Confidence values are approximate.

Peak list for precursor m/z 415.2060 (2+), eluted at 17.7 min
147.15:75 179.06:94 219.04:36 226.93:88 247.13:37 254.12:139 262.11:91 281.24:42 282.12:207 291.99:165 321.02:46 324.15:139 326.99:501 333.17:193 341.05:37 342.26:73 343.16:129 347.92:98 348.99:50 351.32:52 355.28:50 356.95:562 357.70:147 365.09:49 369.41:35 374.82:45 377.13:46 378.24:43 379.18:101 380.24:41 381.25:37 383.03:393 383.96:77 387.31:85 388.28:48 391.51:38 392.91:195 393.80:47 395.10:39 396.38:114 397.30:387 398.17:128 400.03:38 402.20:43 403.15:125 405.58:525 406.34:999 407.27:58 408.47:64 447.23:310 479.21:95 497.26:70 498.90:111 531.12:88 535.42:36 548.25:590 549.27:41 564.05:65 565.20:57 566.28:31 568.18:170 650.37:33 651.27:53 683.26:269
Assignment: [Gln->pyro-Glu]-QAVTNADK, probability 99%
PTMs: cyclisation to pyroglutamate on the N-terminus; Molecular formula: C34H56N10O14; Explained intensity: 44%; Bond coverage: 6 of 7; Protein match: Chaperone protein DnaK (dnaK, Q182E8); Taxon: Clostridioides difficile; Order taken from the database: Q1-A2
Ion assignments: y1 = 147.15 | a3 = 254.12 | y2 = 262.11 | b3 = 282.12 | y6++ = 324.15 | y3 = 333.17 | b4-H2O = 365.09 | b4 = 383.03 | b4 isotope = 383.96 | p-H2O++ = 406.34 | y4 = 447.23 | b5-H2O = 479.21 | b5 = 497.26 | y5 = 548.25 | y5 isotope = 549.27 | b6 = 568.18 | b7 = 683.26

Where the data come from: The sample originates from Clostridioides difficile 630. Recorded for this sample: strain: 630Δerm; material: cells; extract: cytosolic protein fraction; medium: brain heart infusion (BHI) complex medium; time: late exponential phase; internal standard: 15N-labelled cells grown on 15N-CDCM. The protease used was trypsin. Mass spectrometer LTQ Orbitrap Velos, fragmentation CID. Fragment tolerance: 0.5 m/z.